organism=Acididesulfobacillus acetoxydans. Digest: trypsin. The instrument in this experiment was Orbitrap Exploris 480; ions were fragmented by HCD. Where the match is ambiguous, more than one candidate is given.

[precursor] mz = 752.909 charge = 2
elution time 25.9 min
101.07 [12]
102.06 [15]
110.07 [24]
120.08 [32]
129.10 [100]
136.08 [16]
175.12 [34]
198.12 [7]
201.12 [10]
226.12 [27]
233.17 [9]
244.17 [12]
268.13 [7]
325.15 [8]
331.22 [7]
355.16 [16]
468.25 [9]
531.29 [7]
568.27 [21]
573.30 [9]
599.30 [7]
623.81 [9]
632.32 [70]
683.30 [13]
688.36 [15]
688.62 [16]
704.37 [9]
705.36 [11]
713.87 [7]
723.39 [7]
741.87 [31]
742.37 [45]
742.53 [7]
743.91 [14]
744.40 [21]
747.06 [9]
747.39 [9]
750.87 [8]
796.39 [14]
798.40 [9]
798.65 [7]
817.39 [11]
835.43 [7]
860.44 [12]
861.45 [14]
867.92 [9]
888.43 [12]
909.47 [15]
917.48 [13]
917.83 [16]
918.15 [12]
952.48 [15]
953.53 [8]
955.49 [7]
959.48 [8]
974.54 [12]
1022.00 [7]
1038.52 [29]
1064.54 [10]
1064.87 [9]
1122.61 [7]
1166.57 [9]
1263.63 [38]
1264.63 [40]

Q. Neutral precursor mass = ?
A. 1503.803 Da, obtained as 2 × (m/z − 1.00728).

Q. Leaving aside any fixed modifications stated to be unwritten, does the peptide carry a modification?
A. No modification to report.

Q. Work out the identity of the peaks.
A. y10++ (632.32), y10 M+1 (1264.63), y10 (1263.63), y1 (175.12), y8 (1038.52), p-NH3++ (744.40), y4 (568.27), imm. Y (136.08), internal PQE (355.16), y7 (909.47), imm. E (102.06), y6 (796.39), p-H2O++ (743.91), y5 (683.30), imm. Q (101.07), y10-NH3++ (623.81), y9 (1166.57), internal LPQE (468.25)

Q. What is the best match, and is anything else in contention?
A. {"KLPQELIDTYER": 0.99}

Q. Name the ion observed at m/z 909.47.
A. The ion y7 gives the peak at m/z 909.47; it corresponds to the last 7 residues (LIDTYER), charge 1+.